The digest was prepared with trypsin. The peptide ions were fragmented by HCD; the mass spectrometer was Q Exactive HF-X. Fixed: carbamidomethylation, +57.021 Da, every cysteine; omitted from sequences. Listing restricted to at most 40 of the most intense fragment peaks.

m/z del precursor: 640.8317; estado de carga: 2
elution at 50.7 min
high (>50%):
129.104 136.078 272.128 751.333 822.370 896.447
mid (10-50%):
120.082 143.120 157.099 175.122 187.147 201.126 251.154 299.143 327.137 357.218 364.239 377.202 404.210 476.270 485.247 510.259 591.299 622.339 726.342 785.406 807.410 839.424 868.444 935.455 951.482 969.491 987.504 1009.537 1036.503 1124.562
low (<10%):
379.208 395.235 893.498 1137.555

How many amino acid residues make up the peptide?
Length: 12 residues.

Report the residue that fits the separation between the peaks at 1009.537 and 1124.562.
Observed difference: 115.025. Matching residue: aspartate (D). Residue mass: 115.027.

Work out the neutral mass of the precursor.
Applying (m/z − 1.00728) × 2 yields 1279.649 Da.

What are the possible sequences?
GVDIGITDDFTK
P(correct): 0.99
Other possibilities: none

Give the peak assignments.
y3 = 395.235, y4 = 510.259, y6 = 726.342, y7 = 839.424, y8 = 896.447, y9 = 1009.537, y10 = 1124.562, b2 = 157.099, b3 = 272.128, a2 = 129.104, imm. F = 120.082

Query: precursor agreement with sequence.
The calculated m/z comes out at 640.8221, for an error of +15.0 ppm.

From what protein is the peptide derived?
L,D-transpeptidase family protein (RAK27_03105, A0AAW9JY63, Carnobacterium maltaromaticum), residues 79 to 90.

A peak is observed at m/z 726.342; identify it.
The m/z 726.342 peak is y6, meaning the last 6 residues (TDDFTK), charge 1+.